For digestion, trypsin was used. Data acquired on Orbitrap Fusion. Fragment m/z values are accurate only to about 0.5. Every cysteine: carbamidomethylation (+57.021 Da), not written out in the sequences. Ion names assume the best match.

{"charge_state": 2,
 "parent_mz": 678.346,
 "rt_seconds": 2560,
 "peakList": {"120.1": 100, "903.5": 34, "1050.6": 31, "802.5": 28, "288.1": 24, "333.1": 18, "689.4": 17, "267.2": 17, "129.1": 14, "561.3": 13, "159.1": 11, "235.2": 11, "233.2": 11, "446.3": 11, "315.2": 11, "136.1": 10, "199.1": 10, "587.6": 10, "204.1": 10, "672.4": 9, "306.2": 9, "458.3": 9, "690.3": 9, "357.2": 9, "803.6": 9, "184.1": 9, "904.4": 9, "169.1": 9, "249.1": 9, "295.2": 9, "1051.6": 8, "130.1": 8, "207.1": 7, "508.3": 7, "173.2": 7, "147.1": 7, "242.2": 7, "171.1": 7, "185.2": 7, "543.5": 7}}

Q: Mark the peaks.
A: 147.1: y1 +K; 204.1: y2 +G; 333.1: y3 +E; 446.3: y4 +I; 561.3: y5 +D; 689.4: y6 +Q; 802.5: y7 +L; 903.5: y8 +T; 1050.6: y9 +F; 159.1: b2 +AS; 306.2: b3 +F; 129.1: y1-18; 315.2: y3-18; 288.1: b3-18; 120.1: immonium F; 690.3: y6 13C; 803.6: y7 13C; 904.4: y8 13C; 1051.6: y9 13C

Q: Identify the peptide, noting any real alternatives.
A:
1. ASFFTLQDIEGK, very high